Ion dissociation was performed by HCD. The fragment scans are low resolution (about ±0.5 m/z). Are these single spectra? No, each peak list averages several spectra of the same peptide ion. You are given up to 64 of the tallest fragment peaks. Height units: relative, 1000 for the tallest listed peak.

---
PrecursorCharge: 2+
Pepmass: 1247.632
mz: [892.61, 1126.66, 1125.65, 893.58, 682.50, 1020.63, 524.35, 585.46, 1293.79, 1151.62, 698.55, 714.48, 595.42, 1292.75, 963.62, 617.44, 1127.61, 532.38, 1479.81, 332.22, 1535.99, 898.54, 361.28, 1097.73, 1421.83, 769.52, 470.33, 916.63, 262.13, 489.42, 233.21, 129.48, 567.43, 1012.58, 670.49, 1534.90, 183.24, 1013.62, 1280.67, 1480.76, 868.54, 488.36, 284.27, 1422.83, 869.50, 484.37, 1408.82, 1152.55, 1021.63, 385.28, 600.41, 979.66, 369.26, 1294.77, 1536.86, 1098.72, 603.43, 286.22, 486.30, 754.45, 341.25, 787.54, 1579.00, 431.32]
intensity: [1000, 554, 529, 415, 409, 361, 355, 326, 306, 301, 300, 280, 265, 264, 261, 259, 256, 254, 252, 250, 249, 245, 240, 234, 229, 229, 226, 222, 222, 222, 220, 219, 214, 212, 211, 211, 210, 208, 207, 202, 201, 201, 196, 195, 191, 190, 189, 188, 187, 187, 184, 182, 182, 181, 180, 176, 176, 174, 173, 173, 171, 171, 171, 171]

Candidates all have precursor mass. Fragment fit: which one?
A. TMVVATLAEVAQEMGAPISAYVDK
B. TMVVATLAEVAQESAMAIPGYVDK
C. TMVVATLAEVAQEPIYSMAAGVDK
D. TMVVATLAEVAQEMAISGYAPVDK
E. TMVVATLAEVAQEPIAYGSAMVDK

The answer is TMVVATLAEVAQEMGAPISAYVDK, option A. The b and y ions that match come to 19 for A, 14 for B, 14 for C, 14 for D and 13 for E.

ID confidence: firm
Ion assignments: 892.61 (y8+), 893.58 (y8+ 13C), 682.50 (y6+), 1020.63 (y10+), 524.35 (y4+), 585.46 (b6-H2O+), 1151.62 (y11+), 698.55 (b7-H2O+), 595.42 (y5+), 963.62 (y9+), 1479.81 (y14+), 332.22 (b3+), 898.54 (b9-H2O+), 361.28 (y3+), 769.52 (b8-H2O+), 916.63 (b9+), 262.13 (y2+), 233.21 (b2+), 1280.67 (y12+), 1480.76 (y14+ 13C), 484.37 (b5-H2O+), 1408.82 (y13+), 1152.55 (y11+ 13C), 1021.63 (y10+ 13C), 603.43 (b6+), 787.54 (b8+), 1579.00 (y15+), 431.32 (b4+)